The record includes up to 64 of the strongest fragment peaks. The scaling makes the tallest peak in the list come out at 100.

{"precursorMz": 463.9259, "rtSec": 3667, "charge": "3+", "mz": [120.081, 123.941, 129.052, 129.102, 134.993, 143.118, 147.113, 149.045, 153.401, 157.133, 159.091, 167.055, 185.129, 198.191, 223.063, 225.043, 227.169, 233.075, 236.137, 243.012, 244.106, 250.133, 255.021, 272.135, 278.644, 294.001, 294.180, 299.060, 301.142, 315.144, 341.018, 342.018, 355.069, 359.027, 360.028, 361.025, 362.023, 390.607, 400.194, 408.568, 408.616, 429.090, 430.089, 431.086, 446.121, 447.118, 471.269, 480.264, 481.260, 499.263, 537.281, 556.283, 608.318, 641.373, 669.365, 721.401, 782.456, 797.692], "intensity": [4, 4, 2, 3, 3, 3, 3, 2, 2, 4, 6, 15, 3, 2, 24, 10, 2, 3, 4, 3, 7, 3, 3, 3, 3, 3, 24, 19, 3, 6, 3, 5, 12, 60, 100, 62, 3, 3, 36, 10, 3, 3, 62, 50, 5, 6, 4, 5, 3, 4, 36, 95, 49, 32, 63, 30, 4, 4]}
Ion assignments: 147.11 = y1 +K | 294.18 = y2 +F | 480.26 = y3 +W | 537.28 = y4 +G | 608.32 = y5 +A | 721.40 = y6 +L | 272.14 = b2 +RD | 400.19 = b3 +Q | 499.26 = b4 +V | 250.13 = b4++ | 556.28 = b5 +G | 278.64 = b5++ | 669.37 = b6 +I | 782.46 = b7 +L | 129.10 = y1-H2O | 471.27 = a4 | 641.37 = a6 | 315.14 = internal AGW | 120.08 = imm F | 159.09 = imm W
Match: RDQVGILAGWFK
Assignment confidence: almost certain, 99%
Other candidates: none
Calculated monoisotopic mass: 1388.7565 Da | Share of listed intensity explained: 45% | Backbone bonds with an ion: 10 of 11 | Species: Homo sapiens | Neutral mass: 1388.756 Da

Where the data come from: Sampled organism(s): Homo sapiens. Note that fragmentation was by HCD.